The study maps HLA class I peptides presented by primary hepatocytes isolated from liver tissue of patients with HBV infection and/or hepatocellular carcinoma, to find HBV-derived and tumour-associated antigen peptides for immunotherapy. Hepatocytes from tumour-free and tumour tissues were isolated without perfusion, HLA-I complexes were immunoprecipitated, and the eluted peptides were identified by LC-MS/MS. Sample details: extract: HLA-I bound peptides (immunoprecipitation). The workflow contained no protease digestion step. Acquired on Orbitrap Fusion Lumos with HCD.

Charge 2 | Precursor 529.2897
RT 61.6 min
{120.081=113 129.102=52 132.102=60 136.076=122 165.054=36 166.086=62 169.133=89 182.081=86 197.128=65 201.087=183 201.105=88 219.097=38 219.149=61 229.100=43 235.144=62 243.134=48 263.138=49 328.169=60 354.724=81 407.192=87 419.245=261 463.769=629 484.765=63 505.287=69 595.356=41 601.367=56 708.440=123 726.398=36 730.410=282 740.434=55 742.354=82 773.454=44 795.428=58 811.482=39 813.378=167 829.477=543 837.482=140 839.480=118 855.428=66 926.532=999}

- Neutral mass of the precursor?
  Multiplying (m/z − 1.00728) by 2 gives a neutral mass of 1056.565 Da.

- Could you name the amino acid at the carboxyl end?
  Residue: alanine (A).

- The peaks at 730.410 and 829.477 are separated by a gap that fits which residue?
  The residue matching the gap of 99.067 is valine (V), residue mass 99.068.

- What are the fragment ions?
  * 219.097 = y2 +EA
* 601.367 = y5 +RIL
* 730.410 = y6 +E
* 829.477 = y7 +V
* 926.532 = y8 +P
* 463.769 = y8++
* 229.100 = b2 +MP
* 328.169 = b3 +V
* 726.398 = b6 +ERI
* 839.480 = b7 +L
* 484.765 = b8++ +E
* 201.087 = y2-H2O
* 201.105 = a2
* 811.482 = a7
* 169.133 = internal-PV-CO
* 197.128 = internal-PV
* 243.134 = internal-LE
* 595.356 = internal-PVERI
* 708.440 = internal-PVERIL

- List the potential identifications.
  MPVERILEA, probability 0.99

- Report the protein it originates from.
  Retinoic acid receptor RXR-gamma (RXRG, P48443), residues 234 to 242 (shared; other genes: 1).

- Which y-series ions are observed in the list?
  y2, y5, y6, y7 and y8.

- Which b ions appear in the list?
  b2, b3, b6, b7 and b8.

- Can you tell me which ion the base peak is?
  The ion y8 accounts for m/z 926.532: the last 8 residues (PVERILEA), charge 1+.